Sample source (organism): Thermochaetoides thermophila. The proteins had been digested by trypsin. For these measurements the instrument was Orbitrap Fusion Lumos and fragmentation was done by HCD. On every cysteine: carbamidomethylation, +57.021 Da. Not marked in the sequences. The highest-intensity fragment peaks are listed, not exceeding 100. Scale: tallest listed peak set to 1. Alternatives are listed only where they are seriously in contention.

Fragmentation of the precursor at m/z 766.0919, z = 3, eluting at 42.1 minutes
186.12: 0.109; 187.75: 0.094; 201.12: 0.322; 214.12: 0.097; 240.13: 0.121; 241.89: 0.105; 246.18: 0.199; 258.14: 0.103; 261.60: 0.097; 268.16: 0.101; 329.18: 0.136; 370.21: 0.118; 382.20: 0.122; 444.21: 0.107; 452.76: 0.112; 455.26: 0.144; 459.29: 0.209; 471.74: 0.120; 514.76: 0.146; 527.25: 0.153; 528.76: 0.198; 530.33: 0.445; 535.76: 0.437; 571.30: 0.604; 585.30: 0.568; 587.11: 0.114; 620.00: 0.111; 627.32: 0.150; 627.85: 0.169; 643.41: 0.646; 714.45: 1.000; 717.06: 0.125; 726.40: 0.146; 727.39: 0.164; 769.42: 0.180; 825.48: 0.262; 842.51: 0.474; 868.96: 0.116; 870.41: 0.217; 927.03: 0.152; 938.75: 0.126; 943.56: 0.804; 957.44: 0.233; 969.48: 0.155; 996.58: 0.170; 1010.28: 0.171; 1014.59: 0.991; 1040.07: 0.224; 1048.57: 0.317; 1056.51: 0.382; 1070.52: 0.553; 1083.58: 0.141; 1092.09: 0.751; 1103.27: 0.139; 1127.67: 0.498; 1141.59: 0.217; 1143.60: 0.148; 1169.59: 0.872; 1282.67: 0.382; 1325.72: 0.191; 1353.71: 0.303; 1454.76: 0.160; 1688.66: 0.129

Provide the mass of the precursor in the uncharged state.
Multiplying (m/z − 1.00728) by 3 gives a neutral mass of 2295.254 Da.

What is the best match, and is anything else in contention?
ISGADIRDQNVLATQAIANVVK, probability 0.99

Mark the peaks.
y7 (714.45), y10 (1014.59), b11 (1169.59), y9 (943.56), y21²⁺ (1092.09), y6 (643.41), b11²⁺ (585.30), b10 (1070.52), y11 (1127.67), y8 (842.51), y5 (530.33), b10²⁺ (535.76), b12 (1282.67), b2 (201.12), y20²⁺ (1048.57), b13 (1353.71), y8-NH3 (825.48), y20-NH3²⁺ (1040.07), a11 (1141.59), y4 (459.29), y2 (246.18), a13 (1325.72), y10-H2O (996.58), b14 (1454.76), b10-NH3²⁺ (527.25), y17²⁺ (927.03), internal-QNVL (455.26), y21-NH3²⁺ (1083.58), b4 (329.18), b3-H2O (240.13), internal-AIAN (370.21), internal-NV-CO (186.12), b5 (444.21), b3 (258.14), internal-NV (214.12)

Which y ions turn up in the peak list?
y2, y4, y5, y6, y7, y8, y9, y10, y11, y17, y20 and y21.

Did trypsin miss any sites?
No cut occurred after R7, so the count is 1.

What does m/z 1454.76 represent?
The identity of the m/z 1454.76 peak is b14: the first 14 residues (ISGADIRDQNVLAT), charge 1+.

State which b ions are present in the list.
b2, b3, b4, b5, b10, b11, b12, b13 and b14.